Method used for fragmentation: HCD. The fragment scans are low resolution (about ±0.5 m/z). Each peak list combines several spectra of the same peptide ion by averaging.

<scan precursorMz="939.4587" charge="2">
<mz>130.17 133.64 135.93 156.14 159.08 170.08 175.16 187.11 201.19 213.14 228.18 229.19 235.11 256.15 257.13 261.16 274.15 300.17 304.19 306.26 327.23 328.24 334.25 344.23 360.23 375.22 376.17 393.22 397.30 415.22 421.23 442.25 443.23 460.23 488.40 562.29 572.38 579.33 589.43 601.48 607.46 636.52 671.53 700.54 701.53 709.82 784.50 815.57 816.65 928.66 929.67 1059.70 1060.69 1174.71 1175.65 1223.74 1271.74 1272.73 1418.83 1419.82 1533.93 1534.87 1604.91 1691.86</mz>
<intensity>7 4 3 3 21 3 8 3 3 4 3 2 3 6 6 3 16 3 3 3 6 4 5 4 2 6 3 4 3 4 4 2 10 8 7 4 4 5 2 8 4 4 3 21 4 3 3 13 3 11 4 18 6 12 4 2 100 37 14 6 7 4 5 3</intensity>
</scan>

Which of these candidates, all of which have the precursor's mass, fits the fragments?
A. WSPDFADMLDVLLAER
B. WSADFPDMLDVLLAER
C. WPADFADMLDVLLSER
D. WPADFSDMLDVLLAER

The peptide is WSADFPDMLDVLLAER (B). Count of matched b and y ions: 13 for A, 20 for B, 3 for C and 11 for D.

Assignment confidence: almost certain, 99%
Peak labels:
y1	175.16
b2-18	256.15
b2	274.15
y2	304.19
b3-18	327.23
y3	375.22
b4-18	442.25
b4-17	443.23
b4	460.23
y4	488.40
a5	579.33
b5-18	589.43
y5	601.48
b5	607.46
y11(2+)	636.52
y6	700.54
y6+i	701.53
y7	815.57
y7+i	816.65
y8	928.66
y8+i	929.67
y9	1059.70
y9+i	1060.69
y10	1174.71
y10+i	1175.65
y11	1271.74
y11+i	1272.73
y12	1418.83
y12+i	1419.82
y13	1533.93
y13+i	1534.87
y14	1604.91
y15	1691.86